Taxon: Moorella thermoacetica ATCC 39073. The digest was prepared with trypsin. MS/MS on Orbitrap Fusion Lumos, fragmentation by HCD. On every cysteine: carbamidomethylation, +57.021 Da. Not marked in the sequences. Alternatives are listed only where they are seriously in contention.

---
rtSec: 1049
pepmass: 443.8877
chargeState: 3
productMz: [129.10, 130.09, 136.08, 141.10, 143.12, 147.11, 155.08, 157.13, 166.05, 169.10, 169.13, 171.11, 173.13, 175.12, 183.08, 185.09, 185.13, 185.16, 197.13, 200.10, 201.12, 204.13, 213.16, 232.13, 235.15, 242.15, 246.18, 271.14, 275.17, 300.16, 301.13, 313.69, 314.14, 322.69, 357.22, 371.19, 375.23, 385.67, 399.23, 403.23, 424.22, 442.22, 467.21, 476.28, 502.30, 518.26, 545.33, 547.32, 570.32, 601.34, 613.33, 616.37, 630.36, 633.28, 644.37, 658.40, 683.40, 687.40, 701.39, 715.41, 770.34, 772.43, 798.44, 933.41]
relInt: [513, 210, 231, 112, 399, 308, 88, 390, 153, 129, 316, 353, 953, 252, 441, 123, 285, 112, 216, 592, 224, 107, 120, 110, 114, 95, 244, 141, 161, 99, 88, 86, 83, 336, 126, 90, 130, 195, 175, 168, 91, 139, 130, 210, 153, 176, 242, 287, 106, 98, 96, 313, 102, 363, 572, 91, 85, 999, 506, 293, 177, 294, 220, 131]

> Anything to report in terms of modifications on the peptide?
Modifications to report: none.

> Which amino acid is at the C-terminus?
K (lysine).

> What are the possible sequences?
1. TVPVYHDDAGGAK (prob. 99%)

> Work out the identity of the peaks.
129.10	y1-H2O
130.09	y1-NH3
136.08	Y immonium
147.11	y1
173.13	a2
201.12	b2
275.17	y3
385.67	y8²⁺
403.23	y5
467.21	y9²⁺
518.26	y6
633.28	y7
770.34	y8
933.41	y9

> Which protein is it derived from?
Zn-dependent hydrolases of the beta-lactamase fold protein (Moth_0731, Q2RKJ0), residues 85 to 97 (shared; other genes: 2).

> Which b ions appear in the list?
b2.